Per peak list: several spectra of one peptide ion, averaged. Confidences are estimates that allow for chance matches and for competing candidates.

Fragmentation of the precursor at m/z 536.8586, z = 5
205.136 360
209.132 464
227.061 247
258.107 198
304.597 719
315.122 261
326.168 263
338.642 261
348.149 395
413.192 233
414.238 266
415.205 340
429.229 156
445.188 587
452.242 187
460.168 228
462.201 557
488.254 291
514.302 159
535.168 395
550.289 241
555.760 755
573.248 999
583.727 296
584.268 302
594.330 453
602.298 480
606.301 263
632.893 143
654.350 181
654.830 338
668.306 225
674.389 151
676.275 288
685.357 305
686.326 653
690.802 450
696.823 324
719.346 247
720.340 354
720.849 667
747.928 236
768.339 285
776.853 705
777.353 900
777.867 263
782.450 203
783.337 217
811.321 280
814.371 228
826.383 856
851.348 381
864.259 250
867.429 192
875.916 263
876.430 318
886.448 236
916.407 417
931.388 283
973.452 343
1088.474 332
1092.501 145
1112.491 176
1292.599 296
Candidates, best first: {"EQSDLIEDVVDEVVHAYHHGFNK": "confident, 99%"}
PTMs: none; Formula: C118H174N32O40; Explained intensity: 39%; Bonds covered: 12 of 22
Ion assignments: 258.107 -> b2, 429.229 -> internal SDLI, 460.168 -> b4, 555.760 -> y9++, 573.248 -> b5, 584.268 -> y15+++, 602.298 -> y5, 654.830 -> y11++, 668.306 -> b6-H2O, 686.326 -> b6, 719.346 -> y12++, 768.339 -> y13-NH3++, 776.853 -> y13++, 777.353 -> y13++ 13C, 777.867 -> y13++ 13C2, 826.383 -> y14++, 867.429 -> y15-NH3++, 875.916 -> y15++, 876.430 -> y15++ 13C, 973.452 -> y8

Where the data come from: This sample is of Zea mays origin. Fragment ions were generated by CID.